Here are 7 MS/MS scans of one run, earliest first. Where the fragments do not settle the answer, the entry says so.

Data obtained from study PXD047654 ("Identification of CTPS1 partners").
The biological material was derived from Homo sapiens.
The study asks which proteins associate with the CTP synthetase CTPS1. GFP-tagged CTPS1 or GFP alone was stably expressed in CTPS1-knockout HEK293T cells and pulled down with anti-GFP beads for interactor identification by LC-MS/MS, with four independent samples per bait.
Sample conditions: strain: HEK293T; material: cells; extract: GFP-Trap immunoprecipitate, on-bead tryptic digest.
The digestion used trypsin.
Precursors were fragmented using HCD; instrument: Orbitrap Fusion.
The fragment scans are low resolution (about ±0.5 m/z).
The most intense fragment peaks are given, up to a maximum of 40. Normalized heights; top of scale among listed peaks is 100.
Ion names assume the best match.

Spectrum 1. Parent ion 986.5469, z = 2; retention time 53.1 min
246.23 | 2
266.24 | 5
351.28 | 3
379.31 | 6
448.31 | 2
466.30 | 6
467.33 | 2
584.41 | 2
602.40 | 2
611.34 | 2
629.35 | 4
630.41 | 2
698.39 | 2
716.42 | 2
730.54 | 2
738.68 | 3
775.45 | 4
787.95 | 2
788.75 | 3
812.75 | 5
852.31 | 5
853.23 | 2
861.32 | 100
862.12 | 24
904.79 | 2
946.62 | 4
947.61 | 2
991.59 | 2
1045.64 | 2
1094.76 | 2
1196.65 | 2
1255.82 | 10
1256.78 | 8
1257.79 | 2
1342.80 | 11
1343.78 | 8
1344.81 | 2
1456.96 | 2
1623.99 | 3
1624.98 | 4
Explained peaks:
246.23	y2
602.40	y5
730.54	y6
946.62	y8
1045.64	y9
1255.82	y11
1342.80	y12
1623.99	y15
812.75	y15(2+)
861.32	y16(2+)
904.79	y17(2+)
629.35	b6
716.42	b7
584.41	y5-18
611.34	b6-18
698.39	b7-18
1094.76	b11-18
630.41	b6 M+1
947.61	y8 M+1
1256.78	y11 M+1
1343.78	y12 M+1
1624.98	y15 M+1
Proposed sequence: YSPPAISPLVSEKQVEVK picked at isotope +1 (confidence 0.99)
Mods: none; Monoisotopic mass: 1970.0724 Da; Observed mass: 1971.079 Da (M+1 peak); Residues the ladder does not order: P4-I6, P8-L9, S11-E12, Q14-E16, V17-K18

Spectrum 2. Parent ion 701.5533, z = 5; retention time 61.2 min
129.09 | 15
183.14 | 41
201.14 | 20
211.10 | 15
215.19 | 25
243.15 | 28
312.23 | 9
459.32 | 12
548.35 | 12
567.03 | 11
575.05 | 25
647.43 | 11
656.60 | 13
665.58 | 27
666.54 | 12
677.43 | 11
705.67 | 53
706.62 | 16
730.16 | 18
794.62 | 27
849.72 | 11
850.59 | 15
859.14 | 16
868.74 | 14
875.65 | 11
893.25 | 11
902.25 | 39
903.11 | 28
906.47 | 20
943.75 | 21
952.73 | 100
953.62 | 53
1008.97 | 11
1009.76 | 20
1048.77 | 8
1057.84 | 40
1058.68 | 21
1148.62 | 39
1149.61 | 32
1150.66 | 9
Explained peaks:
548.35	y4
677.43	y5
665.58	y10(2+)
730.16	y11(2+)
794.62	y12(2+)
902.25	y14(2+)
952.73	y15(2+)
1008.97	y16(2+)
1057.84	y17(2+)
705.67	y17(3+)
243.15	b2
647.43	b5
875.65	b7
1148.62	b10
575.05	b10(2+)
129.09	y1-18
459.32	y3-18
215.19	a2
1149.61	b10 M+1
Proposed sequence: LEIKYIDSADLEPITSQEEPVRYHEAW[Oxidation]QK (confidence 0.70); none of these (confidence 0.30)
Observed mass: 3502.730 Da

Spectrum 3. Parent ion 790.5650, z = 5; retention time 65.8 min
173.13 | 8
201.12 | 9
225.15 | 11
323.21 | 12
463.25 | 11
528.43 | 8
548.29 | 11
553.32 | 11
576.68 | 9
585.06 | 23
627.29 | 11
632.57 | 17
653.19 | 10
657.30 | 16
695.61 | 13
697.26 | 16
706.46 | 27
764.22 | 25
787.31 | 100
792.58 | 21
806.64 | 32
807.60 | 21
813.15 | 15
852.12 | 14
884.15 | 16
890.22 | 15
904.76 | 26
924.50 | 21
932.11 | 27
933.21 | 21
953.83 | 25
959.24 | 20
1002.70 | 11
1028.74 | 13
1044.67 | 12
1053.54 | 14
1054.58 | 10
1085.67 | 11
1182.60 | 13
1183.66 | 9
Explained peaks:
553.32	y5
924.50	y8
1053.54	y9
1182.60	y10
904.76	y16(2+)
225.15	b2
528.43	b10(2+)
585.06	b11(2+)
695.61	b19(3+)
852.12	b24(3+)
697.26	b7 or y19(3+)
1054.58	y9 M+1
1183.66	y10 M+1
Proposed sequence: HSGNFPGRDSLPFDFQGHSGPPFANVEEHSFSYGAR picked at isotope +1 (confidence 0.98)
Mods: none; Monoisotopic mass: 3946.7836 Da; Observed mass: 3947.789 Da (M+1 peak); Residues the ladder does not order: H1-S2, G3-S10, P12-S19, P21-A24, N25-V26, H29-F31, S32-R36

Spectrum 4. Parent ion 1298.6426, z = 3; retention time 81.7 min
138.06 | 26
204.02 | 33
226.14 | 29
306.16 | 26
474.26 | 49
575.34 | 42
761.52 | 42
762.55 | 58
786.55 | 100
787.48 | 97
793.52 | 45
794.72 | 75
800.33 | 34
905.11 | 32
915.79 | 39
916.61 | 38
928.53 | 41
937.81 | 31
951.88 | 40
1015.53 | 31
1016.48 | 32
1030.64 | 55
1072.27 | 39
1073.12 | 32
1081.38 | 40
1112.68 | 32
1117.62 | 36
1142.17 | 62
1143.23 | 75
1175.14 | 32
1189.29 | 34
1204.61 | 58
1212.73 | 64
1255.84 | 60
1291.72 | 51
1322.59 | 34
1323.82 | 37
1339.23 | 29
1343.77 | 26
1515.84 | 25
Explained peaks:
474.26	y4
575.34	y5
761.52	y7
1030.64	y10
1117.62	y11
1204.61	y12
1291.72	y13
800.33	b7
928.53	b9
1015.53	b10
1112.68	b11
793.52	b16(2+)
937.81	b19(2+)
Proposed sequence: RDISAQEGASPASLMAMGTTSPQLSLSSSPTASVTPTTR picked at isotope +2 (confidence 0.90)
Mods: none; Monoisotopic mass: 3890.8990 Da; Observed mass: 3892.906 Da (M+2 peak); Residues the ladder does not order: R1-E7, G8-A9, A12-A16, M17-T19, T20-L26, P30-A32, S33-V34, P36-R39

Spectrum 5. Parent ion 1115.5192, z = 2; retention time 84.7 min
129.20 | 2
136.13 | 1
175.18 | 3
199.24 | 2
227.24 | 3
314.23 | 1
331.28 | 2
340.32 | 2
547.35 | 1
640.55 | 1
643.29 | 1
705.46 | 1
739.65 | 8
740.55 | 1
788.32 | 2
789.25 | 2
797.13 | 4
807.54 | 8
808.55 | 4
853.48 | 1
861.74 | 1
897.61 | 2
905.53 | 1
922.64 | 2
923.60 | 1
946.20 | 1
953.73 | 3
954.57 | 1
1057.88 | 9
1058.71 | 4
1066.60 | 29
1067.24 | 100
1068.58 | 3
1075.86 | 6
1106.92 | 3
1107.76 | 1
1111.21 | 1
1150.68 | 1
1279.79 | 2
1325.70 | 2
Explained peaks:
175.18	y1
331.28	y2
547.35	y4
807.54	y6
227.24	b2
340.32	b3
739.65	y12-98(2+)
797.13	y13-98(2+)
953.73	y16-98(2+)
853.48	b8-98
1325.70	b12-98
199.24	a2
1066.60	precursor-98(2+)
808.55	y6 M+1
Proposed sequence: LLLAEDS[Phospho]EEEVDFLSERR (confidence 0.95)
Mods: phosphorylation on S7; Monoisotopic mass: 2229.0202 Da; Observed mass: 2229.024 Da; Residues the ladder does not order: A4-D12, F13-L14, S15-E16

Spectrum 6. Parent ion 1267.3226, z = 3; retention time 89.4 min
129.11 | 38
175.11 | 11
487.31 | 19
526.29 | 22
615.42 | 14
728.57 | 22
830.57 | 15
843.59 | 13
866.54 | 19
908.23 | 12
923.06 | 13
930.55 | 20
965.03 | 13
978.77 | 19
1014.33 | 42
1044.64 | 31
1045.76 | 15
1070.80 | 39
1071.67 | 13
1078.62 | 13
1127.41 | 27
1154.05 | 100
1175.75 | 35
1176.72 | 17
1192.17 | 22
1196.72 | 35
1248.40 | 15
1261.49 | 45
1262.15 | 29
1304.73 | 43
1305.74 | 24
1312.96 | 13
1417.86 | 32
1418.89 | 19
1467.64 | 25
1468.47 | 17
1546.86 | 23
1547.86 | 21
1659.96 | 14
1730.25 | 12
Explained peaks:
175.11	y1
487.31	y4
615.42	y5
728.57	y6
843.59	y7
930.55	y8
1044.64	y9
1175.75	y10
1304.73	y11
1417.86	y12
1546.86	y13
1659.96	y14
830.57	y14(2+)
908.23	y24(3+)
1467.64	y26(2+)
1730.25	y31(2+)
1154.05	y31(3+)
1196.72	y32(3+)
866.54	b8
1078.62	b10
1014.33	b19(2+)
1070.80	b20(2+)
1127.41	b21(2+)
1192.17	b22(2+)
1261.49	precursor-18(3+)
1045.76	y9 M+1
1176.72	y10 M+1
1305.74	y11 M+1
1418.89	y12 M+1
1547.86	y13 M+1
Proposed sequence: IVKPNGEKPDEFESGISQ[Deamidated]ALLELEMNSDLKAQLR (confidence 0.65); IVKPN[Deamidated]GEKPDEFESGISQALLELEMNSDLKAQLR (confidence 0.05); none of these (confidence 0.30)
Observed mass: 3798.946 Da

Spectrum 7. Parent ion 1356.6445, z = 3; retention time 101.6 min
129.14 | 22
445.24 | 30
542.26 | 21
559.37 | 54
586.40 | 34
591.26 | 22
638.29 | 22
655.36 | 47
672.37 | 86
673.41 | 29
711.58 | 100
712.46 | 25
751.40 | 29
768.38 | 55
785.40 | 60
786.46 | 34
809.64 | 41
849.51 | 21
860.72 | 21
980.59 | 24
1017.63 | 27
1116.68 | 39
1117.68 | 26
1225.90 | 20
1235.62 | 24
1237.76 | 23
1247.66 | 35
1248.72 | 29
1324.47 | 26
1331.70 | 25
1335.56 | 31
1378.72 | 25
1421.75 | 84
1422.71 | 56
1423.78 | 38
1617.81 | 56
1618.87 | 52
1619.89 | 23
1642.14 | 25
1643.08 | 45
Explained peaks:
849.51	y7
980.59	y8
1421.75	y12
711.58	y12(2+)
1617.81	y14
809.64	y14(2+)
1642.14	y28(2+)
445.24	b4
559.37	b5
672.37	b6
785.40	b7
1225.90	b21(2+)
129.14	y1-18
542.26	b5-17
655.36	b6-17
768.38	b7-17
673.41	b6 M+1
786.46	b7 M+1
1422.71	y12 M+1
1618.87	y14 M+1
Proposed sequence: NSNENLLPGYLKPETMVMMWTPVPNTEMSWDKEGK picked at isotope +1 (confidence 0.90)
Mods: none; Monoisotopic mass: 4065.8985 Da; Observed mass: 4066.912 Da (M+1 peak); Residues the ladder does not order: N1-E4, P8-T21, P22-V23, P24-E27, S29-K35